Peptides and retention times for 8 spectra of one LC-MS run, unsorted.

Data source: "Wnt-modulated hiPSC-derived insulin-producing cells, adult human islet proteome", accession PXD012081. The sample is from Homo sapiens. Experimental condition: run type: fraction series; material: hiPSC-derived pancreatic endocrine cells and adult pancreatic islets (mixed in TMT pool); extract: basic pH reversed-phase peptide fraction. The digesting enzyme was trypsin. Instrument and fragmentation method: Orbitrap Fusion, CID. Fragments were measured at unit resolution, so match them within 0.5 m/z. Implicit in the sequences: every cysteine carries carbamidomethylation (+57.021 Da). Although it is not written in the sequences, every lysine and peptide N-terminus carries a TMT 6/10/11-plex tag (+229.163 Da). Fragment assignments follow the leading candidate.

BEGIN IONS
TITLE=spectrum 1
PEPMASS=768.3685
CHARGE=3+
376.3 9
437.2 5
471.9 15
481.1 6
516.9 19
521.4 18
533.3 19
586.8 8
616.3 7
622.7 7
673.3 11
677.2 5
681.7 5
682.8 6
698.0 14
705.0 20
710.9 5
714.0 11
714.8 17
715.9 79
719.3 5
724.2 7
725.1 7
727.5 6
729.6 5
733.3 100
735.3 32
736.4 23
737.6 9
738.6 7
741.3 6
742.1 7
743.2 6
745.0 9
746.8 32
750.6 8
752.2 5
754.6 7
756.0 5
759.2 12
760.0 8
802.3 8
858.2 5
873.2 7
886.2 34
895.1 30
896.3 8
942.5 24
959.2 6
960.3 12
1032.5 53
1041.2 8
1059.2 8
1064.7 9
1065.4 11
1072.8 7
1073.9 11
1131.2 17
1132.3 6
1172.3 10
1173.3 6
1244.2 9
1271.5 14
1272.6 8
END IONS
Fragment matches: y4 at 533.3; y6 +SD at 735.3; y7 +C at 895.1; y8 +H at 1032.5; y8++ at 516.9; y9 +V at 1131.2; y10 +L at 1244.2; y10++ at 622.7; y12++ +SV at 715.9; b4 at 616.3; b6 +EG at 802.3; b7 +A at 873.2; b8 +S at 960.3; b10++ +VL at 586.8; b11 +V at 1271.5; b12++ +H at 705.0; b15++ +CSD at 886.2; b18++ +GWD at 1065.4; b9-H2O++ at 521.4; y9 13C at 1132.3; b11 13C at 1272.6
Candidate sequences: {"AVSEEGASVLVHCSDGWDR": "99%"}
Eluted at 84.1 min

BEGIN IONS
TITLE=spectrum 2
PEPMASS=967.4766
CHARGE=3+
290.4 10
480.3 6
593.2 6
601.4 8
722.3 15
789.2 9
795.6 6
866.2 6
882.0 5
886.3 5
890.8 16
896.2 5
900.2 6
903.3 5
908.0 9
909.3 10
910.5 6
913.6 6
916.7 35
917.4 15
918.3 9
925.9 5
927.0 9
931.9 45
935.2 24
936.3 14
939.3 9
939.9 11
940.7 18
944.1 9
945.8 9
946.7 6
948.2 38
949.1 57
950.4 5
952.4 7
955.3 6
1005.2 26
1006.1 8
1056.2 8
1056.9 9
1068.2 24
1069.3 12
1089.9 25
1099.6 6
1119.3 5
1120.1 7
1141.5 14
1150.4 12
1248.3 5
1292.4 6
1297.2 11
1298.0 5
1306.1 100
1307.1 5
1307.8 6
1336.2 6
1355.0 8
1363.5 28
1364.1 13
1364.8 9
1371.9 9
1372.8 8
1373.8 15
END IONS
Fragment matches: y5 at 601.4; y7 +ST at 789.2; y9 +SE at 1005.2; y12++ +LKD at 795.6; y14++ +NQ at 916.7; y18++ at 1089.9; b2 +SY at 480.3; b3 +L at 593.2; b4 +E at 722.3; b6 +GS at 866.2; b8 +SD at 1068.2; b12++ at 890.8; b13++ +D at 948.2; b15++ +SE at 1056.9; b17++ +ST at 1150.4; b20++ +PVD at 1306.1; b21++ +D at 1363.5; y8-H2O at 900.2; y14-H2O++ at 908.0; b7-H2O at 935.2; b12-H2O++ at 882.0; b13-H2O++ at 939.3; b17-H2O++ at 1141.5; b20-H2O++ at 1297.2; b7-H2O 13C at 936.3; y9 13C at 1006.1; b8 13C at 1069.3
Candidate sequences: {"SYLEGSSDNQLKDSESTPVDDR": "99%"}
Eluted at 62.9 min

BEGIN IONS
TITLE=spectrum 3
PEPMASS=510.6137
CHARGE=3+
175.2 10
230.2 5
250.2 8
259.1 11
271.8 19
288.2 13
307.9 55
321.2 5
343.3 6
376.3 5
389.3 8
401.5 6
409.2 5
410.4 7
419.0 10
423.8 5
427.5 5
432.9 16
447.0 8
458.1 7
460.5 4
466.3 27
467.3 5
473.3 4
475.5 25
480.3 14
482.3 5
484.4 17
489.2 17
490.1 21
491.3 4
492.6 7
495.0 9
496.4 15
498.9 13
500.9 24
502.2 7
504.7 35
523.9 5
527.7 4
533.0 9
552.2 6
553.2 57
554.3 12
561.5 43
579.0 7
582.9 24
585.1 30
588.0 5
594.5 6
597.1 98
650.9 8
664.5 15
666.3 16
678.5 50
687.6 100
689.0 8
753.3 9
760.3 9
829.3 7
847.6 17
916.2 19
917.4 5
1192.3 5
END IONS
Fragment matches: y1 +R at 175.2; y3 +AY at 409.2; y4 +G at 466.3; y5 +S at 553.2; y6 +L at 666.3; y7 +S at 753.3; y8 +Y at 916.2; y10++ +RD at 594.5; b1 +I at 343.3; b2++ +R at 250.2; b3++ +D at 307.9; b4++ +Y at 389.3; b5++ +S at 432.9; b6++ +L at 489.2; b7++ +S at 533.0; b8++ +G at 561.5; b9++ +A at 597.1; b10++ +Y at 678.5; b2-NH3 at 482.3; b4-NH3 at 760.3; b5-H2O++ at 423.8; b6-H2O++ at 480.3; b7-H2O++ at 523.9; b8-H2O++ at 552.2; prec-H2O+++ at 504.7; y4 13C at 467.3; y5 13C at 554.3; y8 13C at 917.4
Candidate sequences: {"IRDYSLSGAYR": "99%"}
Eluted at 48.0 min

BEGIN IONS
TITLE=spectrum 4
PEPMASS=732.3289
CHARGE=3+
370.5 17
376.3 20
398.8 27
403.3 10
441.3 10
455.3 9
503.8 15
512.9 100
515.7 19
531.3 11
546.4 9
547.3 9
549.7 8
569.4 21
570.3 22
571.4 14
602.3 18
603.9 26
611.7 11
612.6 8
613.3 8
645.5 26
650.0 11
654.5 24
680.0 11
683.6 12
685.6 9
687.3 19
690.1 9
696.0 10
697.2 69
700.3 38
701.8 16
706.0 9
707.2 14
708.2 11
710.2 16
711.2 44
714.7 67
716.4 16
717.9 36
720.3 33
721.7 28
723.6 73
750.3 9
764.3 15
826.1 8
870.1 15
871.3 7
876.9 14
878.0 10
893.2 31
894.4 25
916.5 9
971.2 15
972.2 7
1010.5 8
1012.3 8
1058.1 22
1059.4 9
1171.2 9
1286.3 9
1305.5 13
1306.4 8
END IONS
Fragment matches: y4 at 547.3; y5 +C at 707.2; y6 +Y at 870.1; y11++ at 700.3; b3 +CPD at 602.3; b5++ +HG at 398.8; b6++ +L at 455.3; b7++ +D at 512.9; b8++ +L at 569.4; b9++ +S at 613.3; b9-H2O++ at 603.9; b10-H2O++ at 654.5; y6 13C at 871.3
Candidate sequences: {"CPDHGLDLSTYCQEDR": "99%"}
Eluted at 51.7 min

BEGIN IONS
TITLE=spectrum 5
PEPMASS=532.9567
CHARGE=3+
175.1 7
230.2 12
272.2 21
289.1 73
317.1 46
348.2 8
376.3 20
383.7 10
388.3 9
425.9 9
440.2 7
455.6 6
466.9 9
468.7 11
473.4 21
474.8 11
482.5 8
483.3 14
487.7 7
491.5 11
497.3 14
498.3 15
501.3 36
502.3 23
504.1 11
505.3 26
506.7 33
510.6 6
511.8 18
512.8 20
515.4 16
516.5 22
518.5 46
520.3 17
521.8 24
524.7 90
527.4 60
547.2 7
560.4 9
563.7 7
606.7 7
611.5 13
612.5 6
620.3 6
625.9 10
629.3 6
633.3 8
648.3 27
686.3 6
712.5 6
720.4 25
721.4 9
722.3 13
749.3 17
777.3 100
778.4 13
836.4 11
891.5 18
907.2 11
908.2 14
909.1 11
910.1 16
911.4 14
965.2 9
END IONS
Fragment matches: y1 +K at 376.3; y2 +E at 505.3; y3 +Q at 633.3; y8++ at 606.7; b5++ at 425.9; b7++ +NQ at 547.2; b8++ +E at 611.5; b4-NH3 at 686.3; b3++ or y3++ at 317.1; prec-H2O+++ at 527.4
Candidate sequences: {"RMDAFNQEK": "98%"}
Eluted at 38.6 min

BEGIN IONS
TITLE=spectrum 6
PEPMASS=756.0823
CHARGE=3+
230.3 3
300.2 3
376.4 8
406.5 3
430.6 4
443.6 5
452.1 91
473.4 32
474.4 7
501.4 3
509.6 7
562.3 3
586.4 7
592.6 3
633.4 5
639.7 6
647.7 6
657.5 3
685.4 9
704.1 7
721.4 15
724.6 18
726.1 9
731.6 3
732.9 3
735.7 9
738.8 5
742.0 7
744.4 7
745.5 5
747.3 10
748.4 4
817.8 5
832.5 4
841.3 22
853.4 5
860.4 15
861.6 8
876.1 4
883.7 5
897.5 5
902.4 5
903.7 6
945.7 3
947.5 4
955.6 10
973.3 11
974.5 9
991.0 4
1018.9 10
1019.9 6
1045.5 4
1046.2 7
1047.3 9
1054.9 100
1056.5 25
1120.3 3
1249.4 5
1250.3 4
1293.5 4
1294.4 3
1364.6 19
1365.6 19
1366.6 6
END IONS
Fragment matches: y1 +K at 376.4; y2 +P at 473.4; y3 +I at 586.4; y5 +CR at 902.4; y5++ at 452.1; y8 +FED at 1293.5; y9++ +I at 704.1; b4 at 562.3; b5 +A at 633.4; b6 +N at 747.3; b7 +L at 860.4; b8 +I at 973.3; b11 +FED at 1364.6; b13++ +CR at 841.3; b14++ +I at 897.5; y2 13C at 474.4; b6 13C at 748.4; y8 13C at 1294.4; b11 13C at 1365.6
Candidate sequences: {"GSSTANLIFEDCRIPK": "99%"}
Eluted at 112.7 min

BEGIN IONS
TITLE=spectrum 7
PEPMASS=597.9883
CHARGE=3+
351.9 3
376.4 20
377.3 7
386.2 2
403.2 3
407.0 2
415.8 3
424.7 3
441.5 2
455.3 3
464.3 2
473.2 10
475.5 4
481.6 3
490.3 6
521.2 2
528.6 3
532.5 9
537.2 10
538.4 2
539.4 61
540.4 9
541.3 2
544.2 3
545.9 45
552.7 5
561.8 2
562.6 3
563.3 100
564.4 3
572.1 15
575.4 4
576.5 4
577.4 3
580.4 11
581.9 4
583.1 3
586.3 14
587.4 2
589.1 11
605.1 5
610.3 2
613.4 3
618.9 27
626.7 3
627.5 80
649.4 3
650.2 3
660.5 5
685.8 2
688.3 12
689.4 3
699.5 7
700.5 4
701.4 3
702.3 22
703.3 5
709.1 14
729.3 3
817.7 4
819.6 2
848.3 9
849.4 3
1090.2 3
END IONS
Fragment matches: y1 +K at 376.4; y2 +Y at 539.4; y3 +Y at 702.3; y6++ +CNQ at 552.7; b3 +FPT at 575.4; b4 +L at 688.3; b5 +C at 848.3; b7++ +NQ at 545.9; b8++ +Y at 627.5; b9++ +Y at 709.1; b7-H2O++ or b7-NH3++ at 537.2; y2 13C at 540.4; b4 13C at 689.4; y3 13C at 703.3; b5 13C at 849.4
Candidate sequences: {"FPTLCNQYYK": "99%"}
Eluted at 112.4 min

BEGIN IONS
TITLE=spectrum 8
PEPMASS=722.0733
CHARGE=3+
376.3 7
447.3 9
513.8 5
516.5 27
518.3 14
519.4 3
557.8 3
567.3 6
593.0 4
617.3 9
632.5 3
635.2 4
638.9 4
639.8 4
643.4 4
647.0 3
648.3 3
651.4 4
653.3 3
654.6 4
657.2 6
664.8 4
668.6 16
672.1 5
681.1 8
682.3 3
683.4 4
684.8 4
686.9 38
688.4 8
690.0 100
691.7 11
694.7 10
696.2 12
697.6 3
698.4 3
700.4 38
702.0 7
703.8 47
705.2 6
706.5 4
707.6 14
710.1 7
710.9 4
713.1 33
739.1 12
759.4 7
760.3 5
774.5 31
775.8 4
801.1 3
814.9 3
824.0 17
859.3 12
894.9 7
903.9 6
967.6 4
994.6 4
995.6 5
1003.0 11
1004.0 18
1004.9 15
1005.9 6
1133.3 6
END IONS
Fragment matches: y1 +K at 376.3; y2 +A at 447.3; y3 +A at 518.3; y4 +V at 617.3; y5 +A at 688.4; b5++ at 516.5; b8++ +TSG at 638.9; b9++ +E at 703.8; b10++ +A at 739.1; b11++ +A at 774.5; b12++ +V at 824.0; b9-H2O++ or b9-NH3++ at 694.7; y3 13C at 519.4
Candidate sequences: {"EAEKDTSGEAAVAAK": "99%"}
Eluted at 38.1 min